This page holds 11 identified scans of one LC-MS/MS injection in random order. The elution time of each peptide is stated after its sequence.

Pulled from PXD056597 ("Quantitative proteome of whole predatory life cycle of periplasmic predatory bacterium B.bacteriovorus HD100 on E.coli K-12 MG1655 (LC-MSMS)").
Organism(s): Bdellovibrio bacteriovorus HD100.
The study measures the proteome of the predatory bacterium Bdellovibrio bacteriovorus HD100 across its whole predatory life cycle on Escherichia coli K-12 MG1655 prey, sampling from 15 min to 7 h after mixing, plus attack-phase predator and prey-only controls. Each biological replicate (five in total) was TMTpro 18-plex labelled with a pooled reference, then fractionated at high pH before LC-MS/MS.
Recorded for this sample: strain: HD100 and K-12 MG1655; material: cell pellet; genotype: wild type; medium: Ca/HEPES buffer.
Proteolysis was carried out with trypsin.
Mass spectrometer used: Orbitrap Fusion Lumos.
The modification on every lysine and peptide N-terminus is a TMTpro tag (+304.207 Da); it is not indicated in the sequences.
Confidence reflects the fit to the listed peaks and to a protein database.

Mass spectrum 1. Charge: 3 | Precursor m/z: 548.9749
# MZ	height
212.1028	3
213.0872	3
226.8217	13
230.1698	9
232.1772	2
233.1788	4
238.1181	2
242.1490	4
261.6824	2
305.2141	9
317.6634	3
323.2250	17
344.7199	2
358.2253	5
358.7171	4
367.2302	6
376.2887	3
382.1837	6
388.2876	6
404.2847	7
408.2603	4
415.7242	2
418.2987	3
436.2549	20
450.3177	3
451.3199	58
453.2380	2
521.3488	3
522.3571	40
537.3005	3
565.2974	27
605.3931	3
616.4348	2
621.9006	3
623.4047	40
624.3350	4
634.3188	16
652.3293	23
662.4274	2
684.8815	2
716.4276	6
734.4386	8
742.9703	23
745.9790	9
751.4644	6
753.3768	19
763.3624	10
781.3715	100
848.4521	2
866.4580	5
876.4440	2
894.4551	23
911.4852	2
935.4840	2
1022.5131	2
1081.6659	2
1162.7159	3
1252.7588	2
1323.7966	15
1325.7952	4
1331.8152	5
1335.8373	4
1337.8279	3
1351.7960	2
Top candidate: MESELQTAK
Reliability: 0.99
Alternatives: none
Ions assigned:
  242.1490 internal LQ
  261.6824 y2++
  305.2141 intact tag
  367.2302 y4-H2O++
  408.2603 a1+
  436.2549 b1+
  451.3199 y1+
  522.3571 y2+
  537.3005 a2+
  565.2974 b2+
  605.3931 y3-H2O+
  623.4047 y3+
  624.3350 a3+
  634.3188 b3-H2O+
  652.3293 b3+
  734.4386 y4-NH3+
  751.4644 y4+
  753.3768 a4+
  763.3624 b4-H2O+
  781.3715 b4+
  866.4580 a5+
  876.4440 b5-H2O+
  894.4551 b5+
  1022.5131 b6+
tR = 54.9 min

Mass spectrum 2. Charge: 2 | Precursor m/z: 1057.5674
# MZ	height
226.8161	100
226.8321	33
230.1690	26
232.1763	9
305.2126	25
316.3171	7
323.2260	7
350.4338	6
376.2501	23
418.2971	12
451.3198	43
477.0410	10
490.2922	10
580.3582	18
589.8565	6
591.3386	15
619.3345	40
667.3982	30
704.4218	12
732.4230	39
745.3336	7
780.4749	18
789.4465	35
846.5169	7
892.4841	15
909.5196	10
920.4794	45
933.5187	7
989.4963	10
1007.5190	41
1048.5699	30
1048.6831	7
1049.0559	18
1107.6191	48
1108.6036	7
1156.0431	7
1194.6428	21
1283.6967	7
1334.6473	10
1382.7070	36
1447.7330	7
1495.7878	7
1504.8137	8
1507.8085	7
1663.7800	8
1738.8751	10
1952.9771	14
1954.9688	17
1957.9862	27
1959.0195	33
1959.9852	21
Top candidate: ANELGMSPTELSEK
Reliability: 0.99
Alternatives: none
Ions assigned:
  305.2126 intact tag
  376.2501 b1+
  451.3198 y1+
  490.2922 b2+
  580.3582 y2+
  591.3386 a3+
  619.3345 b3+
  667.3982 y3+
  704.4218 a4+
  732.4230 b4+
  780.4749 y4+
  789.4465 b5+
  892.4841 y5-NH3+
  909.5196 y5+
  920.4794 b6+
  989.4963 b7-H2O+
  1007.5190 b7+
  1048.5699 p-H2O++
  1049.0559 p-NH3++
  1107.6191 y7+
  1194.6428 y8+
  1334.6473 b10+
  1382.7070 y10+
  1447.7330 b11+
  1495.7878 y11+
  1738.8751 y13+
tR = 66.5 min

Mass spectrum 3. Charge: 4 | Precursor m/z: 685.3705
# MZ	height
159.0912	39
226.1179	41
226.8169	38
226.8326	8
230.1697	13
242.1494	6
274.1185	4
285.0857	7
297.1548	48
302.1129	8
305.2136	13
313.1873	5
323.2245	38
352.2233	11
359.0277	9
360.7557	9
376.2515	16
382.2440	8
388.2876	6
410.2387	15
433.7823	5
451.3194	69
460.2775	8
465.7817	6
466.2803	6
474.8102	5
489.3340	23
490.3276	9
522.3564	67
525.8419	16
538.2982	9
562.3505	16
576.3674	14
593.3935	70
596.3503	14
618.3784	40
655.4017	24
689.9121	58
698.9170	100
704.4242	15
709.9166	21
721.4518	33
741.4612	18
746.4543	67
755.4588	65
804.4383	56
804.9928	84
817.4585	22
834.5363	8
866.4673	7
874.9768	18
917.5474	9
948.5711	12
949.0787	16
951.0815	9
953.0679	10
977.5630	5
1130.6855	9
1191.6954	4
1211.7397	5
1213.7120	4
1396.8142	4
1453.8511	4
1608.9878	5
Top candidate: ALEADWDSQNINELDKLR
Reliability: 0.99
Alternatives: none
Ions assigned:
  159.0912 imm W
  305.2136 intact tag
  360.7557 y3++
  376.2515 b1+
  474.8102 y5++
  489.3340 b2+
  596.3503 y7++
  618.3784 b3+
  709.9166 y9++
  804.4383 b5+
  817.4585 y11++
  866.4673 y12-NH3++
  874.9768 y12++
  1191.6954 y7+
tR = 77.9 min

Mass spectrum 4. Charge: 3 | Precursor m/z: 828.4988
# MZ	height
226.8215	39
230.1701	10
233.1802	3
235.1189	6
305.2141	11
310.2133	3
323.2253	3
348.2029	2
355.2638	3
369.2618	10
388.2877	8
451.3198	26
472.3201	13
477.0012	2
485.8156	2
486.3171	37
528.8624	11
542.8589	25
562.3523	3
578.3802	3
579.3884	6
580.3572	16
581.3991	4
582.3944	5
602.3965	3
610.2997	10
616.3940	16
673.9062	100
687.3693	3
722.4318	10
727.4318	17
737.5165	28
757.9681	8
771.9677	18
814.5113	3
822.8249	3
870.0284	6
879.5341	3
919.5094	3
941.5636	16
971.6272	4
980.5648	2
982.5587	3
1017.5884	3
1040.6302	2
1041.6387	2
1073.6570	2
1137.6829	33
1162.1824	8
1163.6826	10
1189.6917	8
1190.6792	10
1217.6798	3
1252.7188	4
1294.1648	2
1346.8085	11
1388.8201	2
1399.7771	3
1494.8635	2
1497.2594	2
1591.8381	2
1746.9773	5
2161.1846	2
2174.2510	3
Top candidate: KPHLFDPVLTFEK
Reliability: 0.99
Alternatives: none
Ions assigned:
  235.1189 internal PH
  305.2141 intact tag
  310.2133 internal PVL
  348.2029 internal PHL
  369.2618 b1++
  451.3198 y1+
  486.3171 b3++
  542.8589 b4++
  562.3523 y2-H2O+
  580.3572 y2+
  610.2997 internal PHLFD
  616.3940 b5++
  673.9062 b6++
  687.3693 internal PVLTFE
  722.4318 b7++
  727.4318 y3+
  737.5165 b1+
  771.9677 b8++
  822.8249 p-NH3+++
  870.0284 b10-H2O++
  941.5636 y5+
  971.6272 b3+
  1040.6302 y6+
  1041.6387 y6+ isotope
  1137.6829 y7+
  1252.7188 y8+
  1346.8085 b6+
  1399.7771 y9+
  1494.8635 y10-H2O+
  1746.9773 y12+
tR = 80.5 min

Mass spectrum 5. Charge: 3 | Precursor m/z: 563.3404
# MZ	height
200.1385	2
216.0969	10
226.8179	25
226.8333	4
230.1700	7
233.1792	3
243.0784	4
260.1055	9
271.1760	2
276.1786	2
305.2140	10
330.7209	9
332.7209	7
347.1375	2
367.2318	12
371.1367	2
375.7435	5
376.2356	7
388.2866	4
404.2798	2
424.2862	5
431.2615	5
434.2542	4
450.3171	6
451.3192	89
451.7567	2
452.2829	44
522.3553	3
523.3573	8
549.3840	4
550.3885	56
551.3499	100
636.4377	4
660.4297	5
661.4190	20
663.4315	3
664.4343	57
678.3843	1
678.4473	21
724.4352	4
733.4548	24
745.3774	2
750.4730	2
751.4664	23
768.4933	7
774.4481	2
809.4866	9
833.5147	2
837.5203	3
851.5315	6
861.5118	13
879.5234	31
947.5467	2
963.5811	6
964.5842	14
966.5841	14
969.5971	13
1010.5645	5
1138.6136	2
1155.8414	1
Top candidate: FVLSQMQVK
Reliability: 0.99
Alternatives: none
Ions assigned:
  216.0969 internal SQ
  260.1055 internal QM
  305.2140 intact tag
  347.1375 internal SQM
  424.2862 a1+
  451.3192 y1+
  452.2829 b1+
  523.3573 a2+
  550.3885 y2+
  551.3499 b2+
  636.4377 a3+
  661.4190 y3-NH3+
  664.4343 b3+
  678.4473 y3+
  733.4548 b4-H2O+
  751.4664 b4+
  809.4866 y4+
  851.5315 a5+
  861.5118 b5-H2O+
  879.5234 b5+
  1010.5645 b6+
  1138.6136 b7+
tR = 78.4 min

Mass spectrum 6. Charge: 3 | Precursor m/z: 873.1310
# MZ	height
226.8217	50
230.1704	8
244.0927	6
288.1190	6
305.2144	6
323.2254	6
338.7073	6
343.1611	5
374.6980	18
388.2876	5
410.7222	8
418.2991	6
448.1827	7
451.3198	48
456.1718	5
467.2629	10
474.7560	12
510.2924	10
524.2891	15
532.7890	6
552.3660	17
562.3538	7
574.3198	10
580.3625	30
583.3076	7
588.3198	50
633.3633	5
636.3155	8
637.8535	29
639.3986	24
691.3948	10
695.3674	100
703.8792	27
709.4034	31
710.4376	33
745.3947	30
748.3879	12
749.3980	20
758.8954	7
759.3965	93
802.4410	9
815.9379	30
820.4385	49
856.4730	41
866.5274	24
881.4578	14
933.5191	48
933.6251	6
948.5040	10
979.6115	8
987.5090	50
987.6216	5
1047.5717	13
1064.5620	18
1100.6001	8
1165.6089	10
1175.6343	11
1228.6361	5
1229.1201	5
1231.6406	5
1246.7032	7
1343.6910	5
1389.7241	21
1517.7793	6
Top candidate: RGDDVTVQVDQIMFEEK
Reliability: 0.99
Alternatives: none
Ions assigned:
  244.0927 internal DQ
  305.2144 intact tag
  343.1611 internal QVD
  374.6980 b4++
  451.3198 y1+
  474.7560 b6++
  524.2891 b7++
  562.3538 y2-H2O+
  580.3625 y2+
  588.3198 b8++
  633.3633 b3+
  637.8535 b9++
  691.3948 y3-H2O+
  695.3674 b10++
  709.4034 y3+
  748.3879 b4+
  759.3965 b11++
  815.9379 b12++
  856.4730 y4+
  881.4578 b13++
  948.5040 b6+
  987.5090 y5+
  1047.5717 b7+
  1100.6001 y6+
  1175.6343 b8+
  1343.6910 y8+
  1389.7241 b10+
  1517.7793 b11+
tR = 76.5 min

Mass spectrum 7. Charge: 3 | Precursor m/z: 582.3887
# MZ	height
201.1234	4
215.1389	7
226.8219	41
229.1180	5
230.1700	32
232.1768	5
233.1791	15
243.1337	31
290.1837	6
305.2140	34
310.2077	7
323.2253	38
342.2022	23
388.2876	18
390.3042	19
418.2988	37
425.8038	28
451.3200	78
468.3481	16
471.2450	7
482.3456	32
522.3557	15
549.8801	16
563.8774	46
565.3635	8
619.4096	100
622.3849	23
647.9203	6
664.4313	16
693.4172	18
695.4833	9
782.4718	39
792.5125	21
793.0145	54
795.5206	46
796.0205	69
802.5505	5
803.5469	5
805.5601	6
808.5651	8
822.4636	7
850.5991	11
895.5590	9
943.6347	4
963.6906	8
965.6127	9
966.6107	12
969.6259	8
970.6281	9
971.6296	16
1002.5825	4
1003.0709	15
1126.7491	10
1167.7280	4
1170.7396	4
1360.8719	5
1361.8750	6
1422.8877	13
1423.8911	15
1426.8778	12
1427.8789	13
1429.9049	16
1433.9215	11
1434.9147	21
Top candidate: IKIYPAK
Reliability: 0.99
Alternatives: none
Ions assigned:
  305.2140 intact tag
  310.2077 y3++
  390.3042 a1+
  418.2988 b1+
  425.8038 b2++
  451.3200 y1+
  482.3456 b3++
  522.3557 y2+
  563.8774 b4++
  619.4096 y3+
  647.9203 b6++
  664.4313 y6++
  782.4718 y4+
  850.5991 b2+
  895.5590 y5+
  963.6906 b3+
  1126.7491 b4+
tR = 62.2 min

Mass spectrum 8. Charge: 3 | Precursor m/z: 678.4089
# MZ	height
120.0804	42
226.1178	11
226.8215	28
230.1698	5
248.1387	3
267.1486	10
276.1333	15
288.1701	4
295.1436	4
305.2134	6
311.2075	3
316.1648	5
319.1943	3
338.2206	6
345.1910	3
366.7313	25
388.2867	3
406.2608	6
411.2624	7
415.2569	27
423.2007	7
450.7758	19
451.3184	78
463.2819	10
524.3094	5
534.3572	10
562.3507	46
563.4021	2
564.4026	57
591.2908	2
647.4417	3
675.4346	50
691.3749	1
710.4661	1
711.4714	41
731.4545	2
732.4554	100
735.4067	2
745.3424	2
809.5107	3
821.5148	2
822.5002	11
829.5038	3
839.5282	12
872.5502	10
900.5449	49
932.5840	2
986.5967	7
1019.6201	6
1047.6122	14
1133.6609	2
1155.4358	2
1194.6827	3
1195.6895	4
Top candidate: TGVLGPAFFQFLK
Reliability: 0.99
Alternatives: none
Ions assigned:
  120.0804 imm F
  226.1178 internal GPA
  248.1387 internal FQ-CO
  267.1486 internal FF-CO
  276.1333 internal FQ
  295.1436 internal FF
  305.2134 intact tag
  316.1648 internal PAF
  406.2608 b1+
  423.2007 internal FFQ
  451.3184 y1+
  463.2819 b2+
  534.3572 a3+
  562.3507 b3+
  564.4026 y2+
  591.2908 internal PAFFQ
  647.4417 a4+
  675.4346 b4+
  711.4714 y3+
  732.4554 b5+
  821.5148 y4-H2O+
  822.5002 y4-NH3+
  829.5038 b6+
  839.5282 y4+
  872.5502 a7+
  900.5449 b7+
  986.5967 y5+
  1019.6201 a8+
  1047.6122 b8+
  1133.6609 y6+
  1194.6827 b9+
  1195.6895 b9+ isotope
tR = 93.6 min

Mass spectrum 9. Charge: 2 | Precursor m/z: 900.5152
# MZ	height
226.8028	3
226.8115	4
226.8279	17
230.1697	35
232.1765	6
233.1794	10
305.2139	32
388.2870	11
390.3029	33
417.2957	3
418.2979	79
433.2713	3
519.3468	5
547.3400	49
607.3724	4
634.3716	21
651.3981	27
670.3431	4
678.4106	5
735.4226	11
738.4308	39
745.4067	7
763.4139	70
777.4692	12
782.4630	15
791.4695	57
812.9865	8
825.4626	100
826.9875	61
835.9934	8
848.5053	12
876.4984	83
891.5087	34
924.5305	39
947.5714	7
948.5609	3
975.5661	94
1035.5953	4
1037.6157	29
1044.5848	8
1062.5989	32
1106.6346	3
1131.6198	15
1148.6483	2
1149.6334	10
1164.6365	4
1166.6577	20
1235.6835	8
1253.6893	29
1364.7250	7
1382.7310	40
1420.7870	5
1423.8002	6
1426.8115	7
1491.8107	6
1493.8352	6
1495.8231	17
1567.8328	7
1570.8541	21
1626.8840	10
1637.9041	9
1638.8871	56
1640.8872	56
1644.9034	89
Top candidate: IESELVSSKAE
Reliability: 0.99
Alternatives: none
Ions assigned:
  305.2139 intact tag
  390.3029 a1+
  418.2979 b1+
  519.3468 a2+
  547.3400 b2+
  607.3724 internal SSK
  634.3716 b3+
  651.3981 y3+
  678.4106 internal SSKA
  735.4226 a4+
  738.4308 y4+
  745.4067 b4-H2O+
  763.4139 b4+
  782.4630 b9-H2O++
  791.4695 b9++
  825.4626 y5+
  826.9875 b10++
  848.5053 a5+
  876.4984 b5+
  891.5087 p-H2O++
  924.5305 y6+
  947.5714 a6+
  975.5661 b6+
  1037.6157 y7+
  1044.5848 b7-H2O+
  1062.5989 b7+
  1131.6198 b8-H2O+
  1148.6483 y8-H2O+
  1149.6334 b8+
  1166.6577 y8+
  1235.6835 y9-H2O+
  1253.6893 y9+
  1364.7250 y10-H2O+
  1382.7310 y10+
tR = 64.6 min

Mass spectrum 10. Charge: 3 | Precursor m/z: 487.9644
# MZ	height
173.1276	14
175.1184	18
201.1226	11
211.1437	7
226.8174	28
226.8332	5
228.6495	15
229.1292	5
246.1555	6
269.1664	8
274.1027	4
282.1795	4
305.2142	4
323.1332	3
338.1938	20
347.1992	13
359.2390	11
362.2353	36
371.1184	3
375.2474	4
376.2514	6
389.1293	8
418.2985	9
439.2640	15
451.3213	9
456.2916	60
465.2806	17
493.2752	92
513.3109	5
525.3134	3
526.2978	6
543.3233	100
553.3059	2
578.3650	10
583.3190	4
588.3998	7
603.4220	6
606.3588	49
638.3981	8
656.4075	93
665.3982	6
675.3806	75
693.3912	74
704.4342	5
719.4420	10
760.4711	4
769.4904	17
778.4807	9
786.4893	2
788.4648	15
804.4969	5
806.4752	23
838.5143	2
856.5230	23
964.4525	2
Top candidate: GMISILSPLAR
Reliability: 0.99
Alternatives: none
Ions assigned:
  173.1276 internal IS-CO
  175.1184 y1+
  201.1226 internal IS
  211.1437 internal PL
  228.6495 y4++
  229.1292 y2-NH3+
  246.1555 y2+
  282.1795 internal PLA
  305.2142 intact tag
  359.2390 y3+
  362.2353 b1+
  439.2640 y4-NH3+
  456.2916 y4+
  465.2806 a2+
  493.2752 b2+
  525.3134 y5-H2O+
  526.2978 y5-NH3+
  543.3233 y5+
  578.3650 a3+
  606.3588 b3+
  638.3981 y6-H2O+
  656.4075 y6+
  665.3982 a4+
  675.3806 b4-H2O+
  693.3912 b4+
  769.4904 y7+
  778.4807 a5+
  788.4648 b5-H2O+
  806.4752 b5+
  838.5143 y8-H2O+
  856.5230 y8+
tR = 86.2 min

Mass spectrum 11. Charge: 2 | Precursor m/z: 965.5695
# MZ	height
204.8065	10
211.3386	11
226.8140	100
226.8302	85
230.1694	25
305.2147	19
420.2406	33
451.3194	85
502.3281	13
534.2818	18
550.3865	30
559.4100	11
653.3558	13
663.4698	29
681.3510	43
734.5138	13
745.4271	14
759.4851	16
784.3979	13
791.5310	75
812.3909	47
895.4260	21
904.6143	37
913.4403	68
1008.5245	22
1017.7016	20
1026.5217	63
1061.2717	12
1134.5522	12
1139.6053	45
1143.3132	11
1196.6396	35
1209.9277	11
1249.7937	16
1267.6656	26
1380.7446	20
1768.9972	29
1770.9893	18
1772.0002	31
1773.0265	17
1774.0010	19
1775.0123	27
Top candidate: DNFMTLLGAIVK
Reliability: 0.99
Alternatives: none
Ions assigned:
  305.2147 intact tag
  420.2406 b1+
  451.3194 y1+
  534.2818 b2+
  550.3865 y2+
  653.3558 a3+
  663.4698 y3+
  681.3510 b3+
  734.5138 y4+
  784.3979 a4+
  791.5310 y5+
  812.3909 b4+
  895.4260 b5-H2O+
  904.6143 y6+
  913.4403 b5+
  1017.7016 y7+
  1026.5217 b6+
  1139.6053 b7+
  1196.6396 b8+
  1249.7937 y9+
  1267.6656 b9+
  1380.7446 b10+
tR = 95.3 min